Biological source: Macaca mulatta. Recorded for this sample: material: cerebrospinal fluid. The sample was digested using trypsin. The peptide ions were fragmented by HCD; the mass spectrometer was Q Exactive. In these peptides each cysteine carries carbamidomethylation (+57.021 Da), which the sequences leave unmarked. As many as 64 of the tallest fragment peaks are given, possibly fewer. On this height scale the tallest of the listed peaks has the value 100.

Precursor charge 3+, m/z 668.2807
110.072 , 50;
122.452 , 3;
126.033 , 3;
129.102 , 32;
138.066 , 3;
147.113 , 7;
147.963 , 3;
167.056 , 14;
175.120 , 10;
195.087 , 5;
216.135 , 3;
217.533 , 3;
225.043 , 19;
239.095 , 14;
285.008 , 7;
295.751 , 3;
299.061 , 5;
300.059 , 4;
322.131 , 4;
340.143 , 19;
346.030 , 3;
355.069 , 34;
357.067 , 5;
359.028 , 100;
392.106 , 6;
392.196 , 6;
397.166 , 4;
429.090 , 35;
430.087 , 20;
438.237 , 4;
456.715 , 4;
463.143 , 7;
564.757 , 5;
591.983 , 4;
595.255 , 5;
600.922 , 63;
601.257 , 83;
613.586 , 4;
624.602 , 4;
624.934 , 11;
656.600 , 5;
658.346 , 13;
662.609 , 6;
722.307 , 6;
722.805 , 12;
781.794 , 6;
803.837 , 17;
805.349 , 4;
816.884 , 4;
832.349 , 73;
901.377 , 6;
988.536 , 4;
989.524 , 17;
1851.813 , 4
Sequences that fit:
#1 MAHGYGEESEEERGHER - high, 90%
Modifications: none
Chemical formula: C80H119N27O32S
Precursor mass error: -1.6 ppm
Intensity explained: 45%
Bond coverage: 9 of 16
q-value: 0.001
Order not fixed by the main ion series: G6-E8, S9-E10, E12-E16
Assignments: 601.257 [y15^3+i] | 832.349 [y14^2] | 600.922 [y15^3] | 110.072 [immonium H] | 340.143 [b3] | 803.837 [y13^2] | 175.120 [y1] | 722.307 [y12^2] | 662.609 [prec-17^3] | 392.196 [y6^2] | 564.757 [y9^2] | 397.166 [b4] | 322.131 [b3-18] | 456.715 [y7^2] | 624.602 [y16^3]